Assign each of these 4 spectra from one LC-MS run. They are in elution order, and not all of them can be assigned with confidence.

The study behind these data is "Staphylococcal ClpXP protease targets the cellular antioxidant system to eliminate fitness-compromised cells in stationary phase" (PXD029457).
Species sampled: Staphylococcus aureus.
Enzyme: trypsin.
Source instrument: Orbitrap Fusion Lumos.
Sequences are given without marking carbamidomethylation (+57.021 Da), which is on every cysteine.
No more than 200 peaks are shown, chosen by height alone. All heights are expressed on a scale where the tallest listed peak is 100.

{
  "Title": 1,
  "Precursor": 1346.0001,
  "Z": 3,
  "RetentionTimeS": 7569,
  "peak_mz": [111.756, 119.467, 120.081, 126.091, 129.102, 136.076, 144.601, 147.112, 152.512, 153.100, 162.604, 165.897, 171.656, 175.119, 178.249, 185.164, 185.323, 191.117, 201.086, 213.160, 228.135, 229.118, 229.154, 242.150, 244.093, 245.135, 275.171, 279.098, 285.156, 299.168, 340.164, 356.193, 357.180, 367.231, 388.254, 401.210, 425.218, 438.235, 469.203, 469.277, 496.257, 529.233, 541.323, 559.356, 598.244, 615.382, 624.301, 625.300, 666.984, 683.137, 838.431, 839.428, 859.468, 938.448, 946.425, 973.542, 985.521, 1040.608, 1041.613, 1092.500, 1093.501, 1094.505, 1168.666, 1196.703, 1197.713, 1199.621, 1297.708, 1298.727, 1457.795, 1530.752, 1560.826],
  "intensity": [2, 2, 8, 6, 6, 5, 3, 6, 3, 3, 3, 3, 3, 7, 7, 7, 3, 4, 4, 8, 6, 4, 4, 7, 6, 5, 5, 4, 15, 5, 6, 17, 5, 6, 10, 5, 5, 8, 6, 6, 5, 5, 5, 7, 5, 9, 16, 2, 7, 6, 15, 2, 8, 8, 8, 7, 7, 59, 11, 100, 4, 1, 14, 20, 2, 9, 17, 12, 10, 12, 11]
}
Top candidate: [+42.0106]-NKALAQSAINFIGMGVSGGEIGALTGPSLM[+15.9949]PGGQEEAYNK
How sure: very low, 25%
Other candidates: [+42.0106]-NKALAQSAINFIGM[+15.9949]GVSGGEIGALTGPSLMPGGQEEAYNK - very low, 15%
Localization is not certain.
Assignments, taking the likeliest candidate:
  147.112 y1
  624.301 y5
  1092.500 y10
  285.156 b2
  356.193 b3
  469.277 b4
  129.102 y1-18
  242.150 int IGA
  244.093 int GGE
  340.164 int PGGQ
  357.180 int GGEI
  469.203 int PGGQE
  598.244 int PGGQEE
  120.081 immonium F
  136.076 immonium Y
  625.300 y5 13C
  1093.501 y10 13C
  1094.505 y10 13C2

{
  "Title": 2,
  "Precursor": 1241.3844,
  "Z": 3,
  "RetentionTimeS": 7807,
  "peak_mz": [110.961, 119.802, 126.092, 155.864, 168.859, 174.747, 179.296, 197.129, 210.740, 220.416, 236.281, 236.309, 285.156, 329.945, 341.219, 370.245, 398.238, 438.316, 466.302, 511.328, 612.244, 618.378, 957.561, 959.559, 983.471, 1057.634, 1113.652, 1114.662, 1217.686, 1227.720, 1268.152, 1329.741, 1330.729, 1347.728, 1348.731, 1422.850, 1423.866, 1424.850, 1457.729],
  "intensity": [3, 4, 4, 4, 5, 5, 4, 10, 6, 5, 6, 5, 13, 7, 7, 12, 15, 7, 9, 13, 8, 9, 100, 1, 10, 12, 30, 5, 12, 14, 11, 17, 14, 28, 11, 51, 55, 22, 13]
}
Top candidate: GINIIIAGAGGAAHLPGMVASLTTLPVIGVPIETK[+42.0106]SLK
How sure: very low, 35%
Other candidates: n/a
Assignments:
  618.378 y5
  957.561 y8
  1113.652 y10
  1422.850 y13
  285.156 b3
  398.238 b4
  511.328 b5
  1329.741 b15
  370.245 a4
  197.129 int PV
  341.219 int INI
  466.302 int PVIGV
  126.092 immonium K(ac)-17
  1114.662 y10 13C

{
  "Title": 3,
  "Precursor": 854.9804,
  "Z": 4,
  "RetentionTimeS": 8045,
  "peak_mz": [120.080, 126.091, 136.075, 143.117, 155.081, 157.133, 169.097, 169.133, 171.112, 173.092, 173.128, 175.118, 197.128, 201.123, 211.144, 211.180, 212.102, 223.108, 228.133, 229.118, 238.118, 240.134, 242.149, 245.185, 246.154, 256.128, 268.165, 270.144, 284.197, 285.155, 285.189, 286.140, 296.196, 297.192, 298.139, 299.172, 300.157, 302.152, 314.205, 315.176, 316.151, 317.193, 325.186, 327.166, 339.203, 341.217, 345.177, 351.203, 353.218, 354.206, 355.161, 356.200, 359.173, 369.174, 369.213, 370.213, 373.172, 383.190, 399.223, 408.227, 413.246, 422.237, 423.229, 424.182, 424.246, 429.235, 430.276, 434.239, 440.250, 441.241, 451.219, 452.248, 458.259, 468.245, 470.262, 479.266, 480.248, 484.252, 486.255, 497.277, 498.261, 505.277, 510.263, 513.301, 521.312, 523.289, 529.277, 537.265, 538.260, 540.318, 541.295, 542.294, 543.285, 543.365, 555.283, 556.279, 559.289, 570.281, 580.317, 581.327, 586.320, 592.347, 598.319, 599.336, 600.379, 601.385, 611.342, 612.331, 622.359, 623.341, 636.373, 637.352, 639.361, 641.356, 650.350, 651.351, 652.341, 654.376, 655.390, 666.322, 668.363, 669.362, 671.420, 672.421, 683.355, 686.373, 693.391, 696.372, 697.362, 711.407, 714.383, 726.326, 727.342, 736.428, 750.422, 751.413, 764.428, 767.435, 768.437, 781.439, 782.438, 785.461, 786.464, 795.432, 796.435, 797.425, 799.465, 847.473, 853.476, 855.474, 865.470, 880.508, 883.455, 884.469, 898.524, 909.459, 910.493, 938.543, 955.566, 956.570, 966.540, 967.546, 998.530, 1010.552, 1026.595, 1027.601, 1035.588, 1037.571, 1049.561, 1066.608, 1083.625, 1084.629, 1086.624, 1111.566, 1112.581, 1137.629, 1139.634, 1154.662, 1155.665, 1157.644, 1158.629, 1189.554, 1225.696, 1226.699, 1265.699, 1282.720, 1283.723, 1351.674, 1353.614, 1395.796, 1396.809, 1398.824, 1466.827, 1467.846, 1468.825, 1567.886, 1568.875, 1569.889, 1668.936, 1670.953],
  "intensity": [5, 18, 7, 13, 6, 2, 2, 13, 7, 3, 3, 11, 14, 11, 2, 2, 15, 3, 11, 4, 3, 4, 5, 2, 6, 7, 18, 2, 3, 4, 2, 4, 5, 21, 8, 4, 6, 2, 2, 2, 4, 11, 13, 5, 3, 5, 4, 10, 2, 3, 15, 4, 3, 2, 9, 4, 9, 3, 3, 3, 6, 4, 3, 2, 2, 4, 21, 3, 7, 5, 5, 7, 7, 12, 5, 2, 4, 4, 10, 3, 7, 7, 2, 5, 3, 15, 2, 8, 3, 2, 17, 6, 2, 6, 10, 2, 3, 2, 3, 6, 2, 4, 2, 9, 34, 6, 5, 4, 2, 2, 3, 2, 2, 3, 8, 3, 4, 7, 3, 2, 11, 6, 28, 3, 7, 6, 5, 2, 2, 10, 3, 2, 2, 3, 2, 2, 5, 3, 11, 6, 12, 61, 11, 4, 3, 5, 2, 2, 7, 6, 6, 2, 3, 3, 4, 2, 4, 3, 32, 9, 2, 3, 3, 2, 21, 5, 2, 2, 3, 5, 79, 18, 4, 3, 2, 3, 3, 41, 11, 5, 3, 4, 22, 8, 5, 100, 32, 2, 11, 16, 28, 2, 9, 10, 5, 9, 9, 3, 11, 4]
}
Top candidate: GLDSLLSIVQMPGGIPVATTAIGAAGAK[+42.0106]NAGILAAR
How sure: low, 45%
Other candidates: GIDSLLSIVQMPGGIPVATTAIGAAGAK[+42.0106]NAGILAAR - low, 45%
The I/L forms fit the peaks equally well.
Assignments, taking the likeliest candidate:
  175.118 y1
  246.154 y2
  317.193 y3
  430.276 y4
  543.365 y5
  600.379 y6
  671.420 y7
  785.461 y8
  955.566 y9
  1083.625 y11
  1154.662 y12
  1225.696 y13
  1282.720 y14
  1395.796 y15
  1466.827 y16
  1567.886 y17
  1668.936 y18
  171.112 b2
  286.140 b3
  373.172 b4
  486.255 b5
  599.336 b6
  686.373 b7
  799.465 b8
  898.524 b9
  1026.595 b10
  413.246 y4-17
  768.437 y8-17
  938.543 y9-17
  1066.608 y11-17
  1137.629 y12-17
  1265.699 y14-17
  355.161 b4-18
  468.245 b5-18
  581.327 b6-18
  668.363 b7-18
  781.439 b8-18
  880.508 b9-18
  1351.674 b14-17
  143.117 a2
  345.177 a4
  458.259 a5
  1139.634 parent(3+)
  155.081 int PG
  169.133 int PV-28
  173.092 int AT
  173.128 int SL-28
  197.128 int PV
  201.123 int SL
  211.144 int IP
  212.102 int PGG
  228.133 int VQ
  229.118 int LD
  242.149 int AK[+42.0106]
  268.165 int GIP
  284.197 int GIL
  285.155 int K[+42.0106]N
  296.196 int SLL-18
  298.139 int LDS-18
  299.172 int GAK[+42.0106]
  314.205 int SLL
  316.151 int LDS
  325.186 int PGGI
  341.217 int IVQ
  359.173 int VQM
  369.213 int PVAT
  422.237 int PGGIP
  429.235 int LDSL
  470.262 int PVATT
  541.295 int PVATTA
  126.091 immonium K(ac)-17
  370.213 int PVAT 13C
  542.294 int PVATTA 13C
  601.385 y6 13C
  669.362 b7-18 13C
  672.421 y7 13C
  786.464 y8 13C
  956.570 y9 13C
  1027.601 b10 13C
  1084.629 y11 13C
  1155.665 y12 13C
  1226.699 y13 13C
  1283.723 y14 13C

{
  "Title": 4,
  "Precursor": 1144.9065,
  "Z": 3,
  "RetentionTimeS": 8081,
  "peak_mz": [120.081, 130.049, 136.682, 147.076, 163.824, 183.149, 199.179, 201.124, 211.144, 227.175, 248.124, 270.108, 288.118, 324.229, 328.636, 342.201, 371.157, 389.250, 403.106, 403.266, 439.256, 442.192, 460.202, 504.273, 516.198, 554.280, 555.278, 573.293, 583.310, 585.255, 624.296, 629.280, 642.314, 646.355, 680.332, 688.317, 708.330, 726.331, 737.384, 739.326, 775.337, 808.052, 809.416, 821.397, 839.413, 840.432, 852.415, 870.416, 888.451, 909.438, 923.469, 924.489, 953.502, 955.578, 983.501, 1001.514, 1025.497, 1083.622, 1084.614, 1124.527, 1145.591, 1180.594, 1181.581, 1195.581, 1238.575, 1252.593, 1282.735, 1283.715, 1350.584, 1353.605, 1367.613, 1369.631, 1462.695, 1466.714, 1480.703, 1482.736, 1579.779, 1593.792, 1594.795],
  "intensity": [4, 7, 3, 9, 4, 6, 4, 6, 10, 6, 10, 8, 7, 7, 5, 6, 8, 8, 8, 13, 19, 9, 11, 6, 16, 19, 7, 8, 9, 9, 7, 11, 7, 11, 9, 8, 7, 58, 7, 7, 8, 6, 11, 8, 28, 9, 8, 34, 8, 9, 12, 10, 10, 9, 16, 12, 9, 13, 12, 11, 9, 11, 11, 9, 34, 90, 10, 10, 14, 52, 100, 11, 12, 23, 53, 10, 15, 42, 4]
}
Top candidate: ATDATIDSLLPLLDDGDILIDGGNTNYQDTIR[+14.0157]
How sure: very low, 20%
Other candidates: ATDATIDSLLPLLDDGDILIDGGNTNYQD[+14.0157]TIR - very low, 20%
Localization is not certain.
Assignments, taking the likeliest candidate:
  403.266 y3
  646.355 y5
  809.416 y6
  923.469 y7
  1195.581 y10
  1252.593 y11
  1367.613 y12
  1480.703 y13
  1593.792 y14
  288.118 b3
  460.202 b5
  573.293 b6
  688.317 b7
  775.337 b8
  1001.514 b10
  1350.584 y12-17
  1462.695 y13-18
  270.108 b3-18
  442.192 b5-18
  870.416 b9-18
  983.501 b10-18
  183.149 int LP-28
  199.179 int LL-28
  201.124 int SL
  211.144 int LP
  227.175 int LL
  324.229 int LLP
  342.201 int LLD
  439.256 int PLLD
  554.280 int PLLDD
  1594.795 y14 13C